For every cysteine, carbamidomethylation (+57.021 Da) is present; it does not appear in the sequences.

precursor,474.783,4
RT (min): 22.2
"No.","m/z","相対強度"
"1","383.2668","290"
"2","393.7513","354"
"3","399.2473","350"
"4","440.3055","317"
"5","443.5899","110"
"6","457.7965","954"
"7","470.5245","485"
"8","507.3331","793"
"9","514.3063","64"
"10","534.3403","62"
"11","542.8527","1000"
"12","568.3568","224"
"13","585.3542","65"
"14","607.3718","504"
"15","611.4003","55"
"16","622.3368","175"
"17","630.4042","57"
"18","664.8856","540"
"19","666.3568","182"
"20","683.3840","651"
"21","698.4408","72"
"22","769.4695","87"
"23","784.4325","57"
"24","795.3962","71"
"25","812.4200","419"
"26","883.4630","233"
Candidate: RIIGQDEAVKAISRAIR
Match confidence: 90%
Share of listed intensity explained: 82%
Cleavages seen: 6 of 16
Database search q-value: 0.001
Source protein: Chaperone protein ClpC1, chloroplastic (CLPC1, Q9FI56)
Protein positions: 609-625
Measured neutral mass: 1895.103 Da
Order taken from the database: R1-Q5, A11-R17
Identified fragments: {"393.7513": "y7^2", "443.5899": "y12^3", "457.7965": "y8^2", "470.5245": "parent-NH3^4", "507.3331": "y9^2", "534.3403": "y10-NH3^2", "542.8527": "y10^2", "568.3568": "b5", "607.3718": "y11^2", "664.8856": "y12^2", "666.3568": "b6-NH3", "683.3840": "b6", "769.4695": "y7-NH3", "784.4325": "a7", "795.3962": "b7-NH3", "812.4200": "b7", "883.4630": "b8"}

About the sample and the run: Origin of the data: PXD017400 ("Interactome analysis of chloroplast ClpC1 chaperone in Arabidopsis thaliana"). Sample from Arabidopsis thaliana. Enzyme used for proteolysis: trypsin. Spectra from Q Exactive.